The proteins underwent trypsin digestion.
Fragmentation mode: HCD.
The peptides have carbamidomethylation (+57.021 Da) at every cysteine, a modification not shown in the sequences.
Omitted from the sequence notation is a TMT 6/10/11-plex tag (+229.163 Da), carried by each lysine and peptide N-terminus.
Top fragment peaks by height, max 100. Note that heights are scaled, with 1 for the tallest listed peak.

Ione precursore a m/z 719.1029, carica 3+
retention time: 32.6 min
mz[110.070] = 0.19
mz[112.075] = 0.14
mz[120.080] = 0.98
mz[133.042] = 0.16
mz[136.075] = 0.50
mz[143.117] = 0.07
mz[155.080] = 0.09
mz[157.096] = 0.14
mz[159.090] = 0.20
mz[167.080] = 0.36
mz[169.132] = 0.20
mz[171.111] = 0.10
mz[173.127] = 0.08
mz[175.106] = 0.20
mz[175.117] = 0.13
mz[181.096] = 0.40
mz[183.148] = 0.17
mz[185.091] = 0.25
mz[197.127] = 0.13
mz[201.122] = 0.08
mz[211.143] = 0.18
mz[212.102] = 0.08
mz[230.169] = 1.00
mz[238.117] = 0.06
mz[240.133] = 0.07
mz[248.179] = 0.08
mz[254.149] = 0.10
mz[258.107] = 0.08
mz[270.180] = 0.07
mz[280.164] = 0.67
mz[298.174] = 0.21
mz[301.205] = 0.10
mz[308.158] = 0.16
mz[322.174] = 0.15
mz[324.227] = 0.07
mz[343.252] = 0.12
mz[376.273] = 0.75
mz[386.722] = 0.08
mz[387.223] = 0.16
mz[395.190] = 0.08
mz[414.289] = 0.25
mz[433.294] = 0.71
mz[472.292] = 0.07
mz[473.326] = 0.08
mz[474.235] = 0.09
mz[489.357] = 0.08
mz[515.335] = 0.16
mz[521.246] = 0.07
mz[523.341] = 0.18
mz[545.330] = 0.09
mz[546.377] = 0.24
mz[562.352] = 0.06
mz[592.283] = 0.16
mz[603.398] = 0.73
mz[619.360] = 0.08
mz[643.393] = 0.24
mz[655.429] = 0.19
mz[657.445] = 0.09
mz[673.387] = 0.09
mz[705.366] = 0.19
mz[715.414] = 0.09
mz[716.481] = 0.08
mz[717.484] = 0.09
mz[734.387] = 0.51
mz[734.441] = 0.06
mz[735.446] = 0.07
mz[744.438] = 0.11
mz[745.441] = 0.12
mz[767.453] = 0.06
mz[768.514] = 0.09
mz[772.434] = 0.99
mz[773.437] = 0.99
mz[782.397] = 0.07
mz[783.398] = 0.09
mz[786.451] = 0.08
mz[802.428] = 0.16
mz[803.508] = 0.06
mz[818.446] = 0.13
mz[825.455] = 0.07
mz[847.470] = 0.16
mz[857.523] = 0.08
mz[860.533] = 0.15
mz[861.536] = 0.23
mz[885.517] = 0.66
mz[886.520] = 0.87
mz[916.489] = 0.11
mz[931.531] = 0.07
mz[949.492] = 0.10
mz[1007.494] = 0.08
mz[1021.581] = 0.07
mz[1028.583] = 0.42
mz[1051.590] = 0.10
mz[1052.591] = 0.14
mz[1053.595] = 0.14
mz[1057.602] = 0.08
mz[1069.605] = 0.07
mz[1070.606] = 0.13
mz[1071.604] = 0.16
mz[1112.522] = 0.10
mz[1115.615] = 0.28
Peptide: AITQELPSLLGSIGLGK 99%
Monoisotopic mass: 2154.3030 Da
Mass error: -7.5 ppm
Share of listed intensity explained: 40%
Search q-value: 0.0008
Order taken from the database: P7-S8
Ions assigned: 376.273 -> y1, 433.294 -> y2, 546.377 -> y3, 603.398 -> y4, 716.481 -> y5, 803.508 -> y6, 860.533 -> y7, 301.205 -> b1, 414.289 -> b2, 515.335 -> b3, 643.393 -> b4, 772.434 -> b5, 885.517 -> b6, 1069.605 -> b8, 1051.590 -> b8-H2O, 744.438 -> a5, 857.523 -> a6, 280.164 -> internal LPS-H2O, 298.174 -> internal LPS, 230.169 -> intact tag, 773.437 -> b5 iso1